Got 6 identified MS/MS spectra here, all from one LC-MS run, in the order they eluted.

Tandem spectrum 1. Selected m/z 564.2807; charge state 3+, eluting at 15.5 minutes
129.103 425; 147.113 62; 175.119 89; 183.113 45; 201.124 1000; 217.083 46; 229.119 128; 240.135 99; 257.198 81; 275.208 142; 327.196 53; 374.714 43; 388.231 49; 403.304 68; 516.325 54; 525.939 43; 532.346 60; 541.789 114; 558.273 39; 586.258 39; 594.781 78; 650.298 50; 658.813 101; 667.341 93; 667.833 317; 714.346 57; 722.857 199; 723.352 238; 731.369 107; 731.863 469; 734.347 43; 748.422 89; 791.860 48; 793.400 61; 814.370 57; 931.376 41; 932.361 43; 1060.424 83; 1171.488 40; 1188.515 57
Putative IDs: {"DLQGRDEQ[+0.9840]SEEKKK": "fairly confident, 95%"}
Formula: C68H115N21O29; Source protein: Myosin-9 (MYH9, P35579); Species: Homo sapiens; Measured neutral mass: 1689.820 Da
Fragment annotation: 201.124 [a2+]; 731.863 [y12++]; 129.103 [y1-H2O+]; 667.833 [y11++]; 723.352 [y12-NH3++]; 722.857 [y12-H2O++]; 275.208 [y2+]; 229.119 [b2+]; 748.422 [y6+]; 257.198 [y2-H2O+]; 403.304 [y3+]; 147.113 [y1+]; 532.346 [y4+]; 814.370 [b7+]; 217.083 [internal Q[+0.9840]S]; 374.714 [y6++]; 525.939 [y13+++]; 558.273 [p-H2O+++]

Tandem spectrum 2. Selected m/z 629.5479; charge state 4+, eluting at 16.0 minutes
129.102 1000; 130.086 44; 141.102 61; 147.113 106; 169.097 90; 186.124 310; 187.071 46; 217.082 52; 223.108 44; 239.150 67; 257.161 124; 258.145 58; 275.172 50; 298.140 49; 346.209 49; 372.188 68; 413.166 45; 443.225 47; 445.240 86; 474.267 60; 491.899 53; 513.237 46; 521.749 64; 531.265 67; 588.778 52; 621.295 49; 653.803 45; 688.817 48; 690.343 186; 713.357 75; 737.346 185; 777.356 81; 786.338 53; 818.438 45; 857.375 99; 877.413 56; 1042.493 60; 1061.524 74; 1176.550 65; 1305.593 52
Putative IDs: {"GKADAGKEGNNPAEN[+0.9840]GDAKTDQAQK": "confident, 99%"}
Formula: C100H163N33O43; Source protein: Non-histone chromosomal protein HMG-17 (HMGN2, P05204); Species: Homo sapiens; Measured neutral mass: 2514.162 Da
Fragment annotation: 129.102 [y1-H2O+]; 186.124 [b2+]; 690.343 [y6+]; 737.346 [y14++]; 257.161 [b3+]; 147.113 [y1+]; 169.097 [b2-NH3+]; 445.240 [y8++]; 777.356 [y23+++]; 1061.524 [y10+]; 372.188 [b4+]; 531.265 [y10++]; 239.150 [b3-H2O+]; 1176.550 [y11+]; 521.749 [b11++]; 1042.493 [b11+]; 474.267 [y4+]; 258.145 [y2-NH3+]; 491.899 [y14+++]; 1305.593 [y12+]; 217.082 [internal TD]; 588.778 [y11++]; 275.172 [y2+]; 346.209 [y3+]; 298.140 [internal PAE]; 688.817 [y13++]; 443.225 [b5+]; 513.237 [b11-NH3++]; 187.071 [internal AD]; 413.166 [internal PAEN[+0.9840]]; 818.438 [y7+]; 130.086 [y1-NH3+]

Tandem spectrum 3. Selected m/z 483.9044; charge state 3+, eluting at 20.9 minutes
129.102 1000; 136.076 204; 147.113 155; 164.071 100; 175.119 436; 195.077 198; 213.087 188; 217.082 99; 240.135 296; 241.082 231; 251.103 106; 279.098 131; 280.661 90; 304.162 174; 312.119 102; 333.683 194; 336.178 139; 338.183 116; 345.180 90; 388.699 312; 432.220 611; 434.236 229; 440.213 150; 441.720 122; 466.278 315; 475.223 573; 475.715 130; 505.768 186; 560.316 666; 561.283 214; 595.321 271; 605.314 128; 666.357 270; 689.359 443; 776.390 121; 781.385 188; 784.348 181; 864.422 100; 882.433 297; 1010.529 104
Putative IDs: {"[-17.0265]-QEAQKTDAEYRK": "confident, 99%"}
Formula: C61H96N18O23; Source protein: Cytoplasmic FMR1-interacting protein 1 (CYFIP1, Q7L576); Species: Homo sapiens; Measured neutral mass: 1448.691 Da
Fragment annotation: 129.102 [y1-H2O+]; 466.278 [y3+]; 882.433 [y7+]; 595.321 [y4+]; 666.357 [y5+]; 241.082 [b2+]; 561.283 [y9-NH3++]; 136.076 [imm Y]; 333.683 [y5++]; 213.087 [a2+]; 781.385 [y6+]; 505.768 [y8++]; 784.348 [b7+]; 147.113 [y1+]; 605.314 [y10++]; 441.720 [y7++]; 1010.529 [y8+]; 312.119 [b3+]; 864.422 [y7-H2O+]; 345.180 [internal KTD]

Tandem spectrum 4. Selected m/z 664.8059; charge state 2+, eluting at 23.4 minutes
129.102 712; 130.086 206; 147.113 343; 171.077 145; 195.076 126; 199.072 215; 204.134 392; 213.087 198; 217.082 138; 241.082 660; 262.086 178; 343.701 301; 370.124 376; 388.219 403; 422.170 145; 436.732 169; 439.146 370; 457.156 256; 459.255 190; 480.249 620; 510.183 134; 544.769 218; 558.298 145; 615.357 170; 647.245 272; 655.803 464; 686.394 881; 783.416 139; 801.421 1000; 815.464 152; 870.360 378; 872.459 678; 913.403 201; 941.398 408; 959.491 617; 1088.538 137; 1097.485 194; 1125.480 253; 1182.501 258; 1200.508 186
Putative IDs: {"[-17.0265]-QEESADARAPSGK": "confident, 99%"}
Formula: C53H85N17O23; Source protein: Protein flightless-1 homolog (FLII, Q13045); Species: Homo sapiens; Measured neutral mass: 1327.597 Da
Fragment annotation: 801.421 [y8+]; 686.394 [y7+]; 129.102 [y1-H2O+]; 872.459 [y9+]; 241.082 [b2+]; 480.249 [y10++]; 959.491 [y10+]; 655.803 [p-H2O++]; 941.398 [b9+]; 388.219 [y4+]; 204.134 [y2+]; 870.360 [b8+]; 370.124 [b3+]; 439.146 [b4-H2O+]; 147.113 [y1+]; 343.701 [y7++]; 1182.501 [b12+]; 457.156 [b4+]; 1125.480 [b11+]; 544.769 [y11++]; 199.072 [internal ES-H2O]; 130.086 [y1-NH3+]; 913.403 [a9+]; 213.087 [a2+]; 1097.485 [a11+]; 459.255 [y5+]; 615.357 [y6+]; 436.732 [y9++]; 783.416 [y8-H2O+]; 217.082 [internal ES]; 1088.538 [y11+]; 510.183 [b5-H2O+]

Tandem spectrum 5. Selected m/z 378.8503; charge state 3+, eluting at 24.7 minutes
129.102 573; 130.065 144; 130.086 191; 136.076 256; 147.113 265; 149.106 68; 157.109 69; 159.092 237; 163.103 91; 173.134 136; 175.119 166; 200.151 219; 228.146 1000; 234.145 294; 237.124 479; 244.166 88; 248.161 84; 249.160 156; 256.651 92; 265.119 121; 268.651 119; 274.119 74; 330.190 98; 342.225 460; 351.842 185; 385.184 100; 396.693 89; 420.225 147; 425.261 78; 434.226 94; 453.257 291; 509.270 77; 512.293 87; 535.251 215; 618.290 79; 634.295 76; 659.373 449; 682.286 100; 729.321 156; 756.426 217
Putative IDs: {"RAPQM[+15.9949]DWSK": "confident, 99%"}
Formula: C48H75N15O15S; Source protein: Na(+)/H(+) exchange regulatory cofactor NHE-RF1 (NHERF1, O14745); Species: Homo sapiens; Measured neutral mass: 1133.529 Da
Fragment annotation: 228.146 [b2+]; 129.102 [y1-H2O+]; 234.145 [y2+]; 453.257 [b4+]; 147.113 [y1+]; 159.092 [imm W]; 200.151 [a2+]; 535.251 [y4+]; 130.086 [y1-NH3+]; 420.225 [y3+]; 682.286 [y5+]; 163.103 [b3++]; 618.290 [y5-CH4SO+]; 425.261 [a4+]

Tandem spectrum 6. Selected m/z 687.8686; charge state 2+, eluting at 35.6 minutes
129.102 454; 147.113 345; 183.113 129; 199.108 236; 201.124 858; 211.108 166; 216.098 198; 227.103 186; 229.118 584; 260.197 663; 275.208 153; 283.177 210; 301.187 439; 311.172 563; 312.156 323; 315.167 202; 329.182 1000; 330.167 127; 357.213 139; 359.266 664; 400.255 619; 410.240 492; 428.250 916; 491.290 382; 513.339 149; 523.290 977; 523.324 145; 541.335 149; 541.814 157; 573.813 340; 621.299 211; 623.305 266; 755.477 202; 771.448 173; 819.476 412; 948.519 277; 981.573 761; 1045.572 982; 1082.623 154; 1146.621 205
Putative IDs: {"EVTPEGLQM[+15.9949]VKK": "confident, 99%"}
Formula: C59H103N15O20S; Source protein: Bifunctional phosphoribosylaminoimidazole carboxylase/phosphoribosylaminoimidazole succinocarboxamide synthetase (PAICS, P22234); Species: Homo sapiens; Measured neutral mass: 1373.723 Da
Fragment annotation: 1045.572 [y9+]; 523.290 [y9++]; 201.124 [a2+]; 981.573 [y9-CH4SO+]; 229.118 [b2+]; 410.240 [y7++]; 129.102 [y1-H2O+]; 819.476 [y7+]; 491.290 [y9-CH4SO++]; 147.113 [y1+]; 573.813 [y10++]; 312.156 [b3-H2O+]; 948.519 [y8+]; 1146.621 [y10+]; 755.477 [y7-CH4SO+]; 211.108 [b2-H2O+]; 541.814 [y10-CH4SO++]; 1082.623 [y10-CH4SO+]; 275.208 [y2+]; 330.167 [b3+]

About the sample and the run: The material is from Homo sapiens. Experimental condition: clinical group: histologically normal; time: fetal; material: gut; extract: basic reversed-phase peptide fractionation; method: basic reversed-phase fractionation, LTQ Orbitrap Elite; fraction: 01. The proteins were cleaved with trypsin. Which fragmentation method? HCD.